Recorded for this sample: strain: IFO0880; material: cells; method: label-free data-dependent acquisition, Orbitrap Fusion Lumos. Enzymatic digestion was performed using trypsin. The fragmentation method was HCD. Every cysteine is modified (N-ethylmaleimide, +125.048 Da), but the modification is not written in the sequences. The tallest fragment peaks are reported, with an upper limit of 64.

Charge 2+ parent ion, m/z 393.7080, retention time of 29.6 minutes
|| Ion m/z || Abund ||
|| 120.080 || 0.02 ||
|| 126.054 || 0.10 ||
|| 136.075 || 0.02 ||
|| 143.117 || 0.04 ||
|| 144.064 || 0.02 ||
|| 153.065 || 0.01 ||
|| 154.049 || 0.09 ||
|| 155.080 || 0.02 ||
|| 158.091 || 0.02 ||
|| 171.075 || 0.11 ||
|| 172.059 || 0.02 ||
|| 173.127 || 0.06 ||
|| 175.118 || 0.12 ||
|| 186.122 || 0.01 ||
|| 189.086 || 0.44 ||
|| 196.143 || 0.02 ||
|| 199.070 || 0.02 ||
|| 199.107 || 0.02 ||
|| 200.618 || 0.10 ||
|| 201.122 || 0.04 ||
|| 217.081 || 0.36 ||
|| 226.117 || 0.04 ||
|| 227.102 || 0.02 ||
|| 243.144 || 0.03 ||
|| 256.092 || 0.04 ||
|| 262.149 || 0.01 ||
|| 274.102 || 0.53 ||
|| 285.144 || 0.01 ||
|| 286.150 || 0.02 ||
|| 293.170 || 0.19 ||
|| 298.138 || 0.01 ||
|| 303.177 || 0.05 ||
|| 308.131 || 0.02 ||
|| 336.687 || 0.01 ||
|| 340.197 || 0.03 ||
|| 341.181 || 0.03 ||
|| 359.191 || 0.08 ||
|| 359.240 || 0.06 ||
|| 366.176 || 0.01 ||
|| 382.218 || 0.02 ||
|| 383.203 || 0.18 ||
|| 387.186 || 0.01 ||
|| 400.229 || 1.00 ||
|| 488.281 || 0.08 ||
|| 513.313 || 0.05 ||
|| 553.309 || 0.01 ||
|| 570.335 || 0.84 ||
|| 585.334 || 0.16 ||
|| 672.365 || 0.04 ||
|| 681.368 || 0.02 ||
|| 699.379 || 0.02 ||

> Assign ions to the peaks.
175.118 y1+, 303.177 y3+, 400.229 y4+, 200.618 y4++, 513.313 y5+, 570.335 y6+, 699.379 y7+, 217.081 b2+, 274.102 b3+, 387.186 b4+, 158.091 y1-NH3+, 286.150 y3-NH3+, 382.218 y4-H2O+, 383.203 y4-NH3+, 553.309 y6-NH3+, 681.368 y7-H2O+, 199.070 b2-H2O+, 256.092 b3-H2O+, 189.086 a2+, 359.191 a4+, 155.080 internal PG, 226.117 internal PGA

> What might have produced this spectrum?
SEGLPGAR [confident, 99%]

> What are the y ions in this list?
y1, y3, y4, y5, y6 and y7.

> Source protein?
glycine hydroxymethyltransferase (Rt10032_c12g4676, A0A511KJW0, Rhodotorula toruloides), residues 68 to 75; number of other genes with the same peptide: 2.

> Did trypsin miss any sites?
No missed cleavages.